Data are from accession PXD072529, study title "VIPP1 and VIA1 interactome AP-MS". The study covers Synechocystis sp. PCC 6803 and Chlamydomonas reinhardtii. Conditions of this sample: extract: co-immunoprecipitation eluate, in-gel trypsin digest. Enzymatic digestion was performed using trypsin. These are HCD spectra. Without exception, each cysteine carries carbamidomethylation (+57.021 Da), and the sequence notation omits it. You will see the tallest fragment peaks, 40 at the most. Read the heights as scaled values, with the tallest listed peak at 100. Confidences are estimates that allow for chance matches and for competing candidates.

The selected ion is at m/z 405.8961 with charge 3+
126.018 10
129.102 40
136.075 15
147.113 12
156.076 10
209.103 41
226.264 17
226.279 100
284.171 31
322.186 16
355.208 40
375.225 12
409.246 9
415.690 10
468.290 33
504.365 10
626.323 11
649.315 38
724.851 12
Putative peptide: KYLEDVIAHK
Confidence: firm
Mods: none
Calculated mass: 1214.6659 Da
Bonds covered: 5 of 9
From protein: Uncharacterized protein (CHLRE_13g568900v5, A8HS59)
Taxon: Chlamydomonas reinhardtii
Residues the ladder does not order: K1-D5
Peaks accounted for:
m/z 129.102: y1-H2O
m/z 136.075: Y immonium
m/z 147.113: y1
m/z 284.171: y2
m/z 322.186: int(IAH)
m/z 355.208: y3
m/z 468.290: y4
m/z 649.315: b5